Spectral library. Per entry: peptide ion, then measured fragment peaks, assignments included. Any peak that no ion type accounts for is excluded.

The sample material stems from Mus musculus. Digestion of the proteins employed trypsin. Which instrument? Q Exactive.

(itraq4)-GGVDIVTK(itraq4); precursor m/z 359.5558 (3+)
- 145.108 = 9.4% <whole tag>
- 173.128 = 1.1% <int(VT-CO)>
- 174.135 = 1.6% <a1>
- 201.124 = 1.6% <int(VT)>
- 202.130 = 3.6% <b1>
- 231.157 = 1.6% <a2>
- 259.152 = 9.3% <b2>
- 291.215 = 27.8% <y1>
- 330.226 = 17.3% <a3>
- 374.252 = 3.3% <y2-H2O>
- 392.262 = 47.9% <y2>
- 473.248 = 100.0% <b4>
- 491.332 = 5.8% <y3>
- 558.337 = 2.5% <a5>
- 586.332 = 4.6% <b5>
Match confidence: confident

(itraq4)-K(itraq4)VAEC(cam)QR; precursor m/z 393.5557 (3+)
- 112.087 = 14.8% <imm. R-NH3>
- 133.043 = 26.2% <imm. C(cam)>
- 145.108 = 54.7% <whole tag>
- 158.092 = 28.4% <y1-NH3>
- 175.119 = 100.0% <y1>
- 209.156 = 86.3% <b1++>
- 258.691 = 27.6% <b2++>
- 286.151 = 26.6% <y2-NH3>
- 289.096 = 23.5% <int(C(cam)Q)>
- 294.210 = 48.6% <b3++>
- 303.176 = 13.5% <y2>
- 358.731 = 41.5% <b4++>
- 361.116 = 13.0% <int(AEC(cam))>
- 417.305 = 13.5% <b1>
- 446.182 = 23.7% <y3-NH3>
- 463.208 = 65.0% <y3>
- 574.242 = 14.9% <y4-H2O>
- 592.251 = 49.7% <y4>
- 663.288 = 75.2% <y5>
- 762.356 = 48.7% <y6>
Match confidence: confident

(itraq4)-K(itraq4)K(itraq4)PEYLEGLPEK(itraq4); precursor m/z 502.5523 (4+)
- 136.076 = 8.3% <imm. Y>
- 145.108 = 9.0% <whole tag>
- 199.108 = 9.1% <int(PE-CO)>
- 227.103 = 5.9% <int(PE)>
- 259.159 = 66.9% <y3++>
- 291.215 = 71.4% <y1>
- 305.871 = 9.2% <b4+++>
- 345.255 = 5.3% <b2++>
- 360.225 = 11.3% <b5+++>
- 402.247 = 26.0% <y2-H2O>
- 420.258 = 55.6% <y2>
- 458.304 = 71.4% <b4++>
- 459.942 = 10.2% <b8+++>
- 517.310 = 100.0% <y3>
- 539.835 = 77.9% <b5++>
- 596.378 = 29.6% <b6++>
- 660.899 = 25.8% <b7++>
- 689.410 = 79.8% <b8++>
- 689.503 = 4.8% <b2>
Match confidence: confident

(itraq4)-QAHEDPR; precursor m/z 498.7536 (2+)
- 110.071 = 2.5% <imm. H>
- 145.109 = 10.2% <whole tag>
- 157.108 = 1.8% <y1-H2O>
- 158.092 = 2.9% <y1-NH3>
- 175.119 = 39.2% <y1>
- 209.103 = 4.2% <int(AH)>
- 245.173 = 2.8% <a1>
- 254.161 = 3.8% <y2-H2O>
- 255.145 = 10.9% <y2-NH3>
- 272.171 = 100.0% <y2>
- 273.170 = 10.8% <b1>
- 338.147 = 2.2% <int(AHE)>
- 344.205 = 5.5% <b2>
- 364.125 = 3.3% <int(HED-H2O)>
- 382.136 = 3.7% <int(HED)>
- 453.173 = 3.8% <int(AHED)>
- 453.268 = 7.6% <a3>
- 481.265 = 4.9% <b3>
- 610.305 = 3.3% <b4>
- 725.334 = 6.9% <b5>
Match confidence: confident